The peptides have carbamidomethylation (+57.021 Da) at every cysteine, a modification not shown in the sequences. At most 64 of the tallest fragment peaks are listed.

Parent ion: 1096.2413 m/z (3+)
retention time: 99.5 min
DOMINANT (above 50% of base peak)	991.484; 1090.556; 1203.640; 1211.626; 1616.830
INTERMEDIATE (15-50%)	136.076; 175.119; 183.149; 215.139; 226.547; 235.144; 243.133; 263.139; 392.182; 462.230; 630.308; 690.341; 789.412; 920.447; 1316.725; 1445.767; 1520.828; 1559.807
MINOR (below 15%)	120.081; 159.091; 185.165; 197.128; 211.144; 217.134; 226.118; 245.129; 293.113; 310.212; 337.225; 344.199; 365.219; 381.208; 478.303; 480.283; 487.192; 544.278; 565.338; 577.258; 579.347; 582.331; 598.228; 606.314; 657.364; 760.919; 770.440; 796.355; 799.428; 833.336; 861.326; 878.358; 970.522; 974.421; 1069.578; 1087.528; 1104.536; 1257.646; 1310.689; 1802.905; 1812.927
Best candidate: EIYPFVAEILAEVYEPIVPGLEGKPGEAEK - tentative
Assigned peaks: 1090.556 = precursor-17^3; 1211.626 = y12; 136.076 = Y immonium; 1520.828 = y15; 215.139 = a2; 392.182 = int EVY; 243.133 = b2; 630.308 = y6; 606.314 = y12^2; 544.278 = int PFVAE; 657.364 = int PFVAEI; 310.212 = int PIV; 120.081 = F immonium; 760.919 = y15^2; 1310.689 = y13; 1812.927 = y17

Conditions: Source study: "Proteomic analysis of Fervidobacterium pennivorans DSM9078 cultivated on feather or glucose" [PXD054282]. Species sampled: Fervidobacterium pennivorans DSM 9078. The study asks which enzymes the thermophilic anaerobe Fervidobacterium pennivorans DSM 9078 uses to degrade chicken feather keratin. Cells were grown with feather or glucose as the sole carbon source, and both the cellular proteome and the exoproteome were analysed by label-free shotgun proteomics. Recorded for this sample: strain: DSM 9078; genome: CP003260. Proteins were proteolysed with trypsin. Instrument | Orbitrap Exploris 480.